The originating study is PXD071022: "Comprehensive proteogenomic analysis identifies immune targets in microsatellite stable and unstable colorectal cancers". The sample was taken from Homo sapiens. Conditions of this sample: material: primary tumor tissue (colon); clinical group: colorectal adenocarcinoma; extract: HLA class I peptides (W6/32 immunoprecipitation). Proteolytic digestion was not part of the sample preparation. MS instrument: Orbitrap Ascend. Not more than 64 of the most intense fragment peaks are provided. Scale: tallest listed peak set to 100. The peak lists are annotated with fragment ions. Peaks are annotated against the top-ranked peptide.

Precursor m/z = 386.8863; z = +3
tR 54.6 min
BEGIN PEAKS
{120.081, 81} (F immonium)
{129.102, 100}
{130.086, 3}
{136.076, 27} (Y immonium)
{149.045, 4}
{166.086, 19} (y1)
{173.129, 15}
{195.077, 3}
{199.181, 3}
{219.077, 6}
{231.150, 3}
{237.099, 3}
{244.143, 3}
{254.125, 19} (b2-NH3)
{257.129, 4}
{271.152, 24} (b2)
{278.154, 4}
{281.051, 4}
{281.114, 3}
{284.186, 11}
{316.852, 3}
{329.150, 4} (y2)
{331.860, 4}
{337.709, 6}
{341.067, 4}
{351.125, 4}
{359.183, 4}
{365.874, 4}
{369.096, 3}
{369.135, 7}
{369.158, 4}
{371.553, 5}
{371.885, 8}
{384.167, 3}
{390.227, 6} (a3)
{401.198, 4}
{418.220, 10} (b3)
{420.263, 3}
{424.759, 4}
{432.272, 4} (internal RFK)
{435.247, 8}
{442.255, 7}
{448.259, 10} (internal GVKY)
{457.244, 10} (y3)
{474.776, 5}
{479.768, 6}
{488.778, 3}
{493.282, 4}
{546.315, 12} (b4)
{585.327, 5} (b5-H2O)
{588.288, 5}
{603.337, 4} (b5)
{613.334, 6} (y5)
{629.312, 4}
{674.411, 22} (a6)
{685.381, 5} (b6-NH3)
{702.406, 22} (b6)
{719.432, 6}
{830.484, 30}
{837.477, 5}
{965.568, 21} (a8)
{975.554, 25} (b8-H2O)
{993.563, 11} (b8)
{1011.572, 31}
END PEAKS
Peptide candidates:
#1 NRFKGVKYF [confident, 99%]
Elemental formula: C56H83N15O12
Explained intensity: 49%
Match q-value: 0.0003
Protein match: Dipeptidyl peptidase 8 (DPP8, Q6V1X1)
Precursor neutral mass: 1157.637 Da
Residues the ladder does not order: N1-R2